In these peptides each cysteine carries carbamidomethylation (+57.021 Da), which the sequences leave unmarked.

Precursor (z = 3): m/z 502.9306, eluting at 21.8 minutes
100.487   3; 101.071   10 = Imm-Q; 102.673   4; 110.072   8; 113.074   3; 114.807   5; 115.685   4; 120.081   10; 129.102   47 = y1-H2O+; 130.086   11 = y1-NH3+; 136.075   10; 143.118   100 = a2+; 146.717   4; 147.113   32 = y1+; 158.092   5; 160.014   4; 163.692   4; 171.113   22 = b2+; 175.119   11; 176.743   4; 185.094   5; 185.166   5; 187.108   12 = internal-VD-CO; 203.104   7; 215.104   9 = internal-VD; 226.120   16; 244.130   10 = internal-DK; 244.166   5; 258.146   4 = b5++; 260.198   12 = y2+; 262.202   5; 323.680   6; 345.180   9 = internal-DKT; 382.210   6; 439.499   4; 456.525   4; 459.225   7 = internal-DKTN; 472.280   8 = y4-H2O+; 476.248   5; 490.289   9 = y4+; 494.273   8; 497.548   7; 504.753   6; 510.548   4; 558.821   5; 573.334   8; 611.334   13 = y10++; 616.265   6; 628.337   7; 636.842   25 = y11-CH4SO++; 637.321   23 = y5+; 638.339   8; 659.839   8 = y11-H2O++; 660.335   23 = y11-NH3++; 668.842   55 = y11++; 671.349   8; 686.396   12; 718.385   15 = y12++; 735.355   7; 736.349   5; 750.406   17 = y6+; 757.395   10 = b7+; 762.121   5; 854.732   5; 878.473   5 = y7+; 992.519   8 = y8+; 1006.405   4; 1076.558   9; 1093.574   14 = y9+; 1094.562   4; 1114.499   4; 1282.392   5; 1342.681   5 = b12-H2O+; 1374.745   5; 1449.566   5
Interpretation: AVDKTNQLM[+15.9949]ETLK, secure, 99%
Modified residues: oxidation on M9; Chemical formula: C63H111N17O23S; Intensity explained: 65%; Protein: Golgin subfamily B member 1 (GOLGB1, Q14789); Taxon: Homo sapiens; Residues the ladder does not order: E10-T11

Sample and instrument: Biological source: Homo sapiens. The digest was prepared with trypsin. Fragmentation mode: HCD.